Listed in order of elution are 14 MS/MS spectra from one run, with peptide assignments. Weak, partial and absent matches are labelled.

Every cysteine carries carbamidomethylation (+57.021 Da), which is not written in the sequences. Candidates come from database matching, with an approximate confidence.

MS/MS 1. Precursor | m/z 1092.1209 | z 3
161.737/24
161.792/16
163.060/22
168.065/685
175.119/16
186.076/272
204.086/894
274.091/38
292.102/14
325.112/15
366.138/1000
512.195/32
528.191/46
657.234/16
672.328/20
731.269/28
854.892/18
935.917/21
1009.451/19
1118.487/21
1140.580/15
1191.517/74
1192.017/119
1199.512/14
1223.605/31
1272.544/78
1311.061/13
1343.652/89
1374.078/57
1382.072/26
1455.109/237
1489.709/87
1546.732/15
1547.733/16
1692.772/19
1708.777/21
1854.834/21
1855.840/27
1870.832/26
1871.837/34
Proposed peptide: none found

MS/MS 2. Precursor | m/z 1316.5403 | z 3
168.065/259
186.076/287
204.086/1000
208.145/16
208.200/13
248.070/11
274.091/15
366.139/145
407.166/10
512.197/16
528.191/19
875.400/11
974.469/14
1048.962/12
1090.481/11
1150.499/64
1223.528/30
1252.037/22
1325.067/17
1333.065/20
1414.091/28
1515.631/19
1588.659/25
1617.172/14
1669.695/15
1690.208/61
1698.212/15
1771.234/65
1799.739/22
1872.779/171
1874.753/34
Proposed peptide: unknown

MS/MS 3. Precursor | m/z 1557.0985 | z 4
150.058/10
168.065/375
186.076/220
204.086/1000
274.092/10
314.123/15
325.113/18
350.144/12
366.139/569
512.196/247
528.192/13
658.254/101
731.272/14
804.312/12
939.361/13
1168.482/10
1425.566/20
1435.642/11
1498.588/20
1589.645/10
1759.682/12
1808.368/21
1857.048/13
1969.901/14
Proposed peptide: unidentified

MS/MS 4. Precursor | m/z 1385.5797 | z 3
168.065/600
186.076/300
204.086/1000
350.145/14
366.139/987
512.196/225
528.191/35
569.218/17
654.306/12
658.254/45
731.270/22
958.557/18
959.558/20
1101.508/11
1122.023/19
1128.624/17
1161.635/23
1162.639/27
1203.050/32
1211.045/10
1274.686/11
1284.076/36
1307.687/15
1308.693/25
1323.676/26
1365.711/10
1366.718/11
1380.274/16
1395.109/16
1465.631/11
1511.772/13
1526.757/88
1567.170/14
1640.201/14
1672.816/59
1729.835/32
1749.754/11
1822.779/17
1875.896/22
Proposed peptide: no peptide assigned

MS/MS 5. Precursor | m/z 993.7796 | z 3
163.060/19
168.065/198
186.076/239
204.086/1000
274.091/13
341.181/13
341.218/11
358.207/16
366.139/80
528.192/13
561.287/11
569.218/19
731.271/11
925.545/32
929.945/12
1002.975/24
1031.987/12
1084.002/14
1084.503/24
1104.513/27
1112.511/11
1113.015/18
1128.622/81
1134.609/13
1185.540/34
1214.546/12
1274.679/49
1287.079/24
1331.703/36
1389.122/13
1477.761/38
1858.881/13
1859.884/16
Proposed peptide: LLNINPN[Glycan:HexNAc7Hex3Fuc1]K
ID confidence: 90%
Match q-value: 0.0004
Peak annotations: 168.065 -> oxonium HexNAc-2H2O, 186.076 -> oxonium HexNAc-H2O, 204.086 -> oxonium HexNAc, 341.181 -> y3-NH3, 341.218 -> b3, 358.207 -> y3, 366.139 -> oxonium HexHexNAc, 528.192 -> oxonium Hex2HexNAc, 925.545 -> Y0, 1128.622 -> Y1, 1274.679 -> Y1+Fuc, 1331.703 -> Y2, 1477.761 -> Y2+Fuc

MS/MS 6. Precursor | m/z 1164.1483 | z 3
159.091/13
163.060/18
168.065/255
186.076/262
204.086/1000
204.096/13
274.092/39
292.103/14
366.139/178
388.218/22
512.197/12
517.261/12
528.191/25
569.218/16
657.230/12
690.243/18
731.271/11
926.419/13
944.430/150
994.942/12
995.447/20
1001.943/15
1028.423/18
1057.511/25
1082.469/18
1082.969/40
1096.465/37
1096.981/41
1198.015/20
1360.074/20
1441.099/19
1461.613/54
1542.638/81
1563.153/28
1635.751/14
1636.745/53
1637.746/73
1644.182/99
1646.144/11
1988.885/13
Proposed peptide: WNNTGCQALPSQDEGPSK plus an N-glycan near 1502 Da; its composition is open
ID confidence: 90%
Peak annotations: 159.091 -> imm(W), 168.065 -> oxonium HexNAc-2H2O, 186.076 -> oxonium HexNAc-H2O, 204.086 -> oxonium HexNAc, 366.139 -> oxonium HexHexNAc, 388.218 -> y4, 517.261 -> y5, 528.191 -> oxonium Hex2HexNAc, 926.419 -> y9-H2O, 944.430 -> y9, 994.942 -> Y0++, 995.447 -> Y0++ M+1, 1028.423 -> b9-NH3, 1057.511 -> y10, 1096.465 -> Y1++, 1198.015 -> Y2++, 1360.074 -> Y4++, 1441.099 -> Y5++, 1988.885 -> Y0

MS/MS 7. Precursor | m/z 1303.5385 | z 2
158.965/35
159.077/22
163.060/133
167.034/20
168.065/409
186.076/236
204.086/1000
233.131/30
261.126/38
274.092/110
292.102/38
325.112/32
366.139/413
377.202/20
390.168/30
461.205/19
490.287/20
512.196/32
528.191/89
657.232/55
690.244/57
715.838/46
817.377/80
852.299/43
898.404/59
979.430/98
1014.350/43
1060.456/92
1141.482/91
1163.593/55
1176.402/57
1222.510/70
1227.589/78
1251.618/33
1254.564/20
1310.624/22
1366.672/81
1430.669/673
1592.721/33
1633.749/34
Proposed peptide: M[Oxidation]LEAYNLTEK plus an N-glycan near 1378 Da; its composition is open
ID confidence: 90%
Peak annotations: 168.065 -> oxonium HexNAc-2H2O, 186.076 -> oxonium HexNAc-H2O, 204.086 -> oxonium HexNAc, 233.131 -> a2, 261.126 -> b2, 366.139 -> oxonium HexHexNAc, 377.202 -> y3, 390.168 -> b3, 461.205 -> b4, 490.287 -> y4, 528.191 -> oxonium Hex2HexNAc, 715.838 -> Y1++, 817.377 -> Y2++, 898.404 -> Y3++, 979.430 -> Y4++, 1060.456 -> Y5++, 1227.589 -> Y0, 1430.669 -> Y1, 1633.749 -> Y2

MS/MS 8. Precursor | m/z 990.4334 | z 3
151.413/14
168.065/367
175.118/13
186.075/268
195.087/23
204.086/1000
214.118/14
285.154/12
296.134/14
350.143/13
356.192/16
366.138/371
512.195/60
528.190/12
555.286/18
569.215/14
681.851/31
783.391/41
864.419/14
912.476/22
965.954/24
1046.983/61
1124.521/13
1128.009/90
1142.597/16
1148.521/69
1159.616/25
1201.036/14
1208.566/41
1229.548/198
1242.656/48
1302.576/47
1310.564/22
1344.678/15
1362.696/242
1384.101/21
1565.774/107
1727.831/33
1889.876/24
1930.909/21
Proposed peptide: GHTLTLN[Glycan:HexNAc5Hex4Fuc1]FTR
ID confidence: 90%
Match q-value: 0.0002
Peak annotations: 168.065 -> oxonium HexNAc-2H2O, 175.118 -> y1, 186.075 -> oxonium HexNAc-H2O, 195.087 -> b2, 204.086 -> oxonium HexNAc, 296.134 -> b3, 366.138 -> oxonium HexHexNAc, 512.195 -> oxonium HexHexNAcFuc, 528.190 -> oxonium Hex2HexNAc, 681.851 -> Y1++, 783.391 -> Y2++, 864.419 -> Y3++, 1159.616 -> Y0, 1362.696 -> Y1, 1565.774 -> Y2, 1727.831 -> Y3, 1889.876 -> Y4

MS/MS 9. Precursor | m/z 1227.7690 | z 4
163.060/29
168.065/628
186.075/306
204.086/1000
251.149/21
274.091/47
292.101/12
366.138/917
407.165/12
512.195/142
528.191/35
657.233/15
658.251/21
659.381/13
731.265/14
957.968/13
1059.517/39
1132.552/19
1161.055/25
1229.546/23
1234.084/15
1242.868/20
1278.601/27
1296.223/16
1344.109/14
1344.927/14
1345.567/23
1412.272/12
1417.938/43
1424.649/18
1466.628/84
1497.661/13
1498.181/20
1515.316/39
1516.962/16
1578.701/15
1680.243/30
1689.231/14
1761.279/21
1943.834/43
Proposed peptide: unidentified

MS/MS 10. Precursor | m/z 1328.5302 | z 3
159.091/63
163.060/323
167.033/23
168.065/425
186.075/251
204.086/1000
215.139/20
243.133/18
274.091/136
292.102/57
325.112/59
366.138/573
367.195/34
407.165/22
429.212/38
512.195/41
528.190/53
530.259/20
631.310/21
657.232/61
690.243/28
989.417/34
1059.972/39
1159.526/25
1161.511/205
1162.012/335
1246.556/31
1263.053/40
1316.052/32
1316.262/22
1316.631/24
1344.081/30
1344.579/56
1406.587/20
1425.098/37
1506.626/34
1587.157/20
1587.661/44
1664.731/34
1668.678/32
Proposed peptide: LEWLGNCSGLNDETYGYK carrying about 1865 Da of N-glycan of unsettled composition
ID confidence: 90%
Peak annotations: 159.091 -> imm(W), 168.065 -> oxonium HexNAc-2H2O, 186.075 -> oxonium HexNAc-H2O, 204.086 -> oxonium HexNAc, 215.139 -> a2, 243.133 -> b2, 366.138 -> oxonium HexHexNAc, 367.195 -> y3, 429.212 -> b3, 528.190 -> oxonium Hex2HexNAc, 530.259 -> y4, 631.310 -> y5, 989.417 -> y8, 1059.972 -> Y0++, 1159.526 -> y10, 1161.511 -> Y1++, 1162.012 -> Y1++ M+1, 1246.556 -> y11, 1263.053 -> Y2++, 1344.081 -> Y3++, 1344.579 -> Y3++ M+1, 1406.587 -> y12, 1425.098 -> Y4++

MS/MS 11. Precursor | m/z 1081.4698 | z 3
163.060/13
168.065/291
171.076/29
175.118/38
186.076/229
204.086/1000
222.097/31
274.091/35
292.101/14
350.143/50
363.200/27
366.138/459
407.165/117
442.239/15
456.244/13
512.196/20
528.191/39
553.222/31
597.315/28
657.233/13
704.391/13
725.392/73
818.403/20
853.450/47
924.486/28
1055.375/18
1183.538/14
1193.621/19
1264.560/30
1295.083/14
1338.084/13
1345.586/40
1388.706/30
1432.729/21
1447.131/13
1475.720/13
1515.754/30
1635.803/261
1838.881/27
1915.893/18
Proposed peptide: unassigned

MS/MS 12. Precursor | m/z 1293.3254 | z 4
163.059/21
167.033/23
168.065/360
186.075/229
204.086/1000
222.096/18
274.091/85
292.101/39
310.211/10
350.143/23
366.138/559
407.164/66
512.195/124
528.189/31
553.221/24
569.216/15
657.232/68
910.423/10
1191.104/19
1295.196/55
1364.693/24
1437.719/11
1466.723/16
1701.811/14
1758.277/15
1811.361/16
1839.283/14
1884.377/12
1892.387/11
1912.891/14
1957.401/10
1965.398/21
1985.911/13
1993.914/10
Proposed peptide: not identified

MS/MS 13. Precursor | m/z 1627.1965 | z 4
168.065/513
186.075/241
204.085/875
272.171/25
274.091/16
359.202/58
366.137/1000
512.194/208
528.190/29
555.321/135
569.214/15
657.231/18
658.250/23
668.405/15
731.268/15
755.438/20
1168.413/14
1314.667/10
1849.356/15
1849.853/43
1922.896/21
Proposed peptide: not identified

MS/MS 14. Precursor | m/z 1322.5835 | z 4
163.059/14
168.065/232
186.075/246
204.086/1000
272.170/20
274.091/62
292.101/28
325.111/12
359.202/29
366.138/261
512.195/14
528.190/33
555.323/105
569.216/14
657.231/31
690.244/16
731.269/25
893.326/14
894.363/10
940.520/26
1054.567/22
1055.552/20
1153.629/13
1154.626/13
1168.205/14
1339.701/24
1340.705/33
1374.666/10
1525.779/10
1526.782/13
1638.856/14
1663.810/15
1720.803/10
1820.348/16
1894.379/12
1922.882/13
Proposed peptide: no confident match

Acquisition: Proteolysis was carried out with trypsin. Fragmentation | HCD.